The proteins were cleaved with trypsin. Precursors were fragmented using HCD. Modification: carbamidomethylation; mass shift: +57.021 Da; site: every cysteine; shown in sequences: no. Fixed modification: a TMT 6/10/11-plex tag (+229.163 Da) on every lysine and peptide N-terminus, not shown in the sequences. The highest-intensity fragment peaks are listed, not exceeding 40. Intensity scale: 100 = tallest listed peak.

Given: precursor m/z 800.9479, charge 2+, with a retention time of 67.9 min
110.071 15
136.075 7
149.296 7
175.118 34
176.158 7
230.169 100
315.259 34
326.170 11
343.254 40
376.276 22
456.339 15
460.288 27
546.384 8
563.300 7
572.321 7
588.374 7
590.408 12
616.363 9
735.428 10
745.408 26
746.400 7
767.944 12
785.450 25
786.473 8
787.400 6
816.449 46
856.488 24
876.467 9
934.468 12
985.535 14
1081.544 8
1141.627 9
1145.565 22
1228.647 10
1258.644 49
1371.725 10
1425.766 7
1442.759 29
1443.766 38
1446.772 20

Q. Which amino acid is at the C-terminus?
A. R, that is, arginine.

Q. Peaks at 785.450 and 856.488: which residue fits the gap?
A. The gap is 71.038, which matches alanine (A), residue mass 71.037.

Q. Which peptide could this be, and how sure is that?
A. ILCEAPVESVVR
Confidence: 99%
Other candidates: none close

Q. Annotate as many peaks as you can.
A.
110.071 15 n/a
136.075 7 n/a
149.296 7 n/a
175.118 34 y1
176.158 7 n/a
230.169 100 tag ion
315.259 34 a1
326.170 11 int. PVE
343.254 40 b1
376.276 22 n/a
456.339 15 b2
460.288 27 y4
546.384 8 n/a
563.300 7 n/a
572.321 7 n/a
588.374 7 a3
590.408 12 n/a
616.363 9 b3
735.428 10 n/a
745.408 26 b4
746.400 7 n/a
767.944 12 n/a
785.450 25 y7
786.473 8 n/a
787.400 6 n/a
816.449 46 b5
856.488 24 y8
876.467 9 n/a
934.468 12 n/a
985.535 14 y9
1081.544 8 n/a
1141.627 9 b8
1145.565 22 y10
1228.647 10 b9
1258.644 49 y11
1371.725 10 n/a
1425.766 7 n/a
1442.759 29 n/a
1443.766 38 n/a
1446.772 20 n/a

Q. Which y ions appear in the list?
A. y1, y4, y7, y8, y9, y10 and y11.

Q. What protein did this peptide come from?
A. Aspartate--tRNA ligase, mitochondrial (Dars2, Q8BIP0, Mus musculus), residues 105 to 116.

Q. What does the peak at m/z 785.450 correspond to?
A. The peak at m/z 785.450 is assigned to y7, which represents the last 7 residues (PVESVVR), charge 1+.